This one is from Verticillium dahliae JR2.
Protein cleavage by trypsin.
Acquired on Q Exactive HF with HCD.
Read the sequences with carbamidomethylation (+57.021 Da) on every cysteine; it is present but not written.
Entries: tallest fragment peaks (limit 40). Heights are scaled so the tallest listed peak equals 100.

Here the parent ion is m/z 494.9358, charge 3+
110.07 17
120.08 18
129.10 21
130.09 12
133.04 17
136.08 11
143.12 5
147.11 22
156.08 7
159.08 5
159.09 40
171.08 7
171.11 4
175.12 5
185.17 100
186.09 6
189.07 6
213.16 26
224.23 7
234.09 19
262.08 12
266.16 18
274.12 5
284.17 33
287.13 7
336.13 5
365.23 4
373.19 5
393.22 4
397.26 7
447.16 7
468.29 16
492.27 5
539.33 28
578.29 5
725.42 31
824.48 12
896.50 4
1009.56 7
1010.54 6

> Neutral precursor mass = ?
The m/z less the proton mass (1.00728), all multiplied by 3, is 1481.786 Da.

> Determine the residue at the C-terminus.
It is lysine (K).

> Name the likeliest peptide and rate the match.
VLCTGQVWAALHK
Conf.: 0.99

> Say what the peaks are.
imm. H 110.07
y1-H2O 129.10
y1-NH3 130.09
imm. C(cam) 133.04
y1 147.11
TG internal 159.08
imm. W 159.09
a2 185.17
GQ internal 186.09
b2 213.16
CT-CO internal 234.09
CT internal 262.08
y2-H2O 266.16
LC internal 274.12
y2 284.17
TGQ internal 287.13
b3 373.19
AALH internal 393.22
y3 397.26
CTGQ internal 447.16
y4 468.29
y5 539.33
y6 725.42
y7 824.48
y9 1009.56

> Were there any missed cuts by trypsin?
None were missed.

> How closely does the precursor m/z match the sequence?
+2.9 ppm, based on a calculated m/z of 494.9344.